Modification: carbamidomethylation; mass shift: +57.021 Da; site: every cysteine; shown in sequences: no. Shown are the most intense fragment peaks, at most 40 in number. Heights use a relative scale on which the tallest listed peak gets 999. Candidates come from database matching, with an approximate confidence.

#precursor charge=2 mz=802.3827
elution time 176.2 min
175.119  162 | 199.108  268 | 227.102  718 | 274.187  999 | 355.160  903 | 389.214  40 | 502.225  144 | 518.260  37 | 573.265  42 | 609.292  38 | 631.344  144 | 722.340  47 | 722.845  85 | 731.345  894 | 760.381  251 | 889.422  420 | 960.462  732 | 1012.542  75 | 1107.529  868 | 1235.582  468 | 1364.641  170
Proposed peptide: AAPEQFAEELEDVR (secure, 99%)
Modifications: none
Molecular formula: C69H106N18O26
Bonds covered: 12 of 13
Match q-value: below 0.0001
Species: Pseudomonas putida
Precursor neutral mass: 1602.751 Da
Residues the ladder does not order: none
Fragment matches: y1 175.119 | internal-PE-CO 199.108 | internal-PE 227.102 | y2 274.187 | internal-PEQ 355.160 | y3 389.214 | internal-PEQF 502.225 | y4 518.260 | internal-PEQFA 573.265 | y10-H2O^2+ 609.292 | y5 631.344 | y12-H2O^2+ 722.340 | y12^2+ 731.345 | y6 760.381 | y7 889.422 | y8 960.462 | y9 1107.529 | y10 1235.582 | y11 1364.641

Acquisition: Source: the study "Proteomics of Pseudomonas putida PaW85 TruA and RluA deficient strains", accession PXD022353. Organism: Pseudomonas putida KT2440. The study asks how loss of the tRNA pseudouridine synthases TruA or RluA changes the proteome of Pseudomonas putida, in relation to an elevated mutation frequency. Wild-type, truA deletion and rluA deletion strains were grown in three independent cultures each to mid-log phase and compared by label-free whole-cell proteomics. Sample conditions: strain: PaW85 (KT2440 isogenic); material: whole cells; genotype: truA deletion; medium: M9 glucose + casamino acids; time: mid-log phase. Enzymatic digestion was performed using trypsin. Recorded on LTQ Orbitrap XL.